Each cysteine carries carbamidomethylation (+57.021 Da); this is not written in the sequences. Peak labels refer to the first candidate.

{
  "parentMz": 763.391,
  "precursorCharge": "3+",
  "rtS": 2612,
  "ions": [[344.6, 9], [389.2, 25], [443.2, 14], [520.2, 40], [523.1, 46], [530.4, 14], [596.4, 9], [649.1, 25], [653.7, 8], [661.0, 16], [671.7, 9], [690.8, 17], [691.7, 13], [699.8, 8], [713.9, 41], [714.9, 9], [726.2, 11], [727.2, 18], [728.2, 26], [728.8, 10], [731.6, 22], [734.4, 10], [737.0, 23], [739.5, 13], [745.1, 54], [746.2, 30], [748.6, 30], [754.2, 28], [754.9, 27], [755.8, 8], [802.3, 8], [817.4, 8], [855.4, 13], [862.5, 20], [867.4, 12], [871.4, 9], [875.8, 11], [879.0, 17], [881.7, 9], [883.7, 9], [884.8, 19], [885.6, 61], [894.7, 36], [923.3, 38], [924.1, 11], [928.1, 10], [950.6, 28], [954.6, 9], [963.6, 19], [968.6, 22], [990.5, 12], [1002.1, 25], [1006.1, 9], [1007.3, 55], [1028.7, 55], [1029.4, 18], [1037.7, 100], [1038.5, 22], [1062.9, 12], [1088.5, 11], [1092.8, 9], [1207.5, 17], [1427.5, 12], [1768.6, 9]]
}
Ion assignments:
m/z 389.2: y3 +IEK
m/z 520.2: y4 +M
m/z 649.1: y5 +E
m/z 862.5: y7 +VN
m/z 963.6: y8 +T
m/z 1207.5: y10 +DE
m/z 661.0: y11^2 +L
m/z 923.3: y16^2
m/z 1037.7: y18^2 +EV
m/z 443.2: b4
m/z 530.4: b5 +S
m/z 726.2: b7 +PV
m/z 855.4: b8 +E
m/z 968.6: b9 +I
m/z 713.9: b13^2
m/z 884.8: b16^2 +VNE
m/z 1007.3: b18^2 +MI
m/z 1028.7: y18-H2O^2
m/z 950.6: b17^2 or b9-H2O
Peptide call: TIEVSPVEILDETVNEMIEK
Reliability: firm, 99%
Chemical formula: C99H166N22O37S | Monoisotopic mass: 2287.1505 Da | Share of listed intensity explained: 42% | Bond coverage: 13 of 19 | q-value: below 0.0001 | Observed mass: 2287.151 Da | Residues the ladder does not order: T1-I2, E3-V4, P6-V7, D11-E12, V14-N15, E19-K20

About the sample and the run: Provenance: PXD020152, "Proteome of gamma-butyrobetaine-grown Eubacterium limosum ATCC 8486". The sample originates from Eubacterium limosum. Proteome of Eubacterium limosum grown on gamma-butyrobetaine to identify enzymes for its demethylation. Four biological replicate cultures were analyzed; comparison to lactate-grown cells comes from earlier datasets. Conditions of this sample: strain: ATCC 8486; genome: CP019962.1; material: cells; treatment: gamma-butyrobetaine as growth substrate; dose: 50 mM; medium: defined anaerobic low salt medium. Cleaved with trypsin. Instrument used: Orbitrap Fusion. MS2 resolution: low (0.5 m/z tolerance).